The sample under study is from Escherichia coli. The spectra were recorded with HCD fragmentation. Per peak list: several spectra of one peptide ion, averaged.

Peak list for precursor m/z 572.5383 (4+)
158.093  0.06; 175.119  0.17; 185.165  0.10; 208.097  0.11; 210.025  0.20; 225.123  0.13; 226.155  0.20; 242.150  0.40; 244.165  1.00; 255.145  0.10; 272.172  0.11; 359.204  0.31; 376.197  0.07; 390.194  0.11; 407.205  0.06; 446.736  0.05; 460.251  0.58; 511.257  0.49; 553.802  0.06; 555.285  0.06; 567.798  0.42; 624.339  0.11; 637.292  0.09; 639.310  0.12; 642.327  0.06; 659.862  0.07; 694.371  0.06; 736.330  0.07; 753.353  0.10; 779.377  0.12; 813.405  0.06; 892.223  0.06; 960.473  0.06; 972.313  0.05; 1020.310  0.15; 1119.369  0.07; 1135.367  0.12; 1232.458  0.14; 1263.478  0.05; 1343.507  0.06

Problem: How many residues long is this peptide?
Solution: Its length is 19 residues.

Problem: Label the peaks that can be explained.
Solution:
175.119	y1 +R
272.172	y2 +P
359.204	y3 +S
460.251	y4 +T
639.310	y5 +Y(+15.99)
753.353	y6 +N
642.327	b5
779.377	b6 +H
390.194	b6(2+)
446.736	b7(2+) +I
511.257	b8(2+) +E
567.798	b9(2+) +L
624.339	b10(2+) +I
659.862	b11(2+) +A
158.093	y1-17
255.145	y2-17
736.330	y6-17
694.371	b12-18(2+)

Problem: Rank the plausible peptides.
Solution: VRQEEHIELIASENY(+15.99)TSPR
Match probability: 0.99

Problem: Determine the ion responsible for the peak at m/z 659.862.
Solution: m/z 659.862 is b11(2+): the first 11 residues (VRQEEHIELIA), charge 2+.

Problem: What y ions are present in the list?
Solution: y1, y2, y3, y4, y5 and y6.

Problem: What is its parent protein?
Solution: Serine hydroxymethyltransferase (glyA, P0A825), residues 24 to 42.